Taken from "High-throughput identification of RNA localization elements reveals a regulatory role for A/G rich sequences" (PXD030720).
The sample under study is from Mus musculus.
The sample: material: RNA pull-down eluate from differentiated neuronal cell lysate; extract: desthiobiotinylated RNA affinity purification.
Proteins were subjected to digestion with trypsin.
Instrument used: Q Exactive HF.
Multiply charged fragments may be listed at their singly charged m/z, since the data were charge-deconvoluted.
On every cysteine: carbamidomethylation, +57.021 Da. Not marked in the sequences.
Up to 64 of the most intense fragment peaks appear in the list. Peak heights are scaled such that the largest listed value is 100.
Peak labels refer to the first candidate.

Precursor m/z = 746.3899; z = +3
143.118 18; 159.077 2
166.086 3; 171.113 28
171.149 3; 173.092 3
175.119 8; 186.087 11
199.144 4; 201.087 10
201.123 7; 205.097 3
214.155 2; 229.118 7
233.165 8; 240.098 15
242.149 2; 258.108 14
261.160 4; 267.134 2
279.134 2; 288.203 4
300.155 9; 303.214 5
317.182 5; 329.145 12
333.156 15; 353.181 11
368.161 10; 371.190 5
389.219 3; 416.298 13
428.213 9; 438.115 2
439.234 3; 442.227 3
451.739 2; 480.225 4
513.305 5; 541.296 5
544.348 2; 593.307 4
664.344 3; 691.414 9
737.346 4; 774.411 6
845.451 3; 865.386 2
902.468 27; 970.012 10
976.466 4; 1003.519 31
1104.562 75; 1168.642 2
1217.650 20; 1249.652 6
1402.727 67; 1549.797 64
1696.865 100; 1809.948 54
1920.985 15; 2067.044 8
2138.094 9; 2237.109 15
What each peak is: a2 143.12, internal-TG 159.08, b2 171.11, internal-AE-28 173.09, internal-GQ 186.09, internal-AE 201.09, internal-DL-28 201.12, internal-FG 205.10, internal-QL-28 214.16, internal-DL 229.12, internal-LF-28 233.17, internal-EQ-18 240.10, internal-QL 242.15, internal-EQ 258.11, internal-LF 261.16, b3 300.16, y2 303.21, internal-AEQ 329.15, internal-FGQ 333.16, internal-EQL-18 353.18, internal-EQL 371.19, internal-QLF 389.22, y3 416.30, b4 428.21, internal-AEQL 442.23, y8^2 451.74, internal-FFGQ 480.23, a5 513.31, b5 541.30, y6 774.41, y7 845.45, y8 902.47, y9 1003.52, y10 1104.56, y11 1217.65, y13 1402.73, y14 1549.80, y15 1696.87, y16 1809.95, y17-17 1920.99, y18 2067.04, y19 2138.09
Top hit: VAEQLFFGQITTGAQDDLRK - high, 99%
Protein match: Mitochondrial inner membrane m-AAA protease component AFG3L1 (Afg3l1, Q920A7)
Taxon: Mus musculus
Measured neutral mass: 2236.148 Da
Residues the ladder does not order: G8-Q9, Q15-D17, R19-K20